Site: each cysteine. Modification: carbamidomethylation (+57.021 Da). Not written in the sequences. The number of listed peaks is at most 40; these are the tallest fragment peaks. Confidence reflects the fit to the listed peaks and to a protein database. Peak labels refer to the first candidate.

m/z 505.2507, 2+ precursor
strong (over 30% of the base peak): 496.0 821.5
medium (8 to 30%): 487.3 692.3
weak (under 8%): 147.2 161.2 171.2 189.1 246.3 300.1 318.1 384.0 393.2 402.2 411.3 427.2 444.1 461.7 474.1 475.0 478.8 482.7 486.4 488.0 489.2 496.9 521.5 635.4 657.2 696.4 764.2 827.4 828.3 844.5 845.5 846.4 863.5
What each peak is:
| m/z | ion |
|---|---|
| 147.2 | y1 |
| 393.2 | y3 |
| 635.4 | y5 |
| 692.3 | y6 |
| 821.5 | y7 |
| 411.3 | y7++ |
| 461.7 | y8++ |
| 189.1 | b2 |
| 318.1 | b3 |
| 863.5 | b8 |
| 402.2 | y7-H2O++ |
| 171.2 | b2-H2O |
| 300.1 | b3-H2O |
| 845.5 | b8-H2O |
| 846.4 | b8-NH3 |
| 161.2 | a2 |
| 496.0 | p-H2O++ |
Leading candidate: STEGNQFVK (almost certain)
Modified residues: none
Chemical formula: C43H68N12O16
Precursor mass error: -0.8 ppm
Bonds covered: 6 of 8
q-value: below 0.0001
Measured neutral mass: 1008.487 Da
Residues whose order the peaks leave open: N5-Q6, F7-V8

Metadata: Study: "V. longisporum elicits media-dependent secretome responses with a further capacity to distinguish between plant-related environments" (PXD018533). The sample derives from Verticillium longisporum. Conditions of this sample: strain: Vl43; material: culture supernatant (exoproteome); medium: simulated xylem medium; time: 4 days in test medium after 4 days pre-culture. Cleavage enzyme: trypsin. Fragment spectra were generated by CID and measured on LTQ Orbitrap Velos. Fragments were measured at unit resolution, so match them within 0.5 m/z.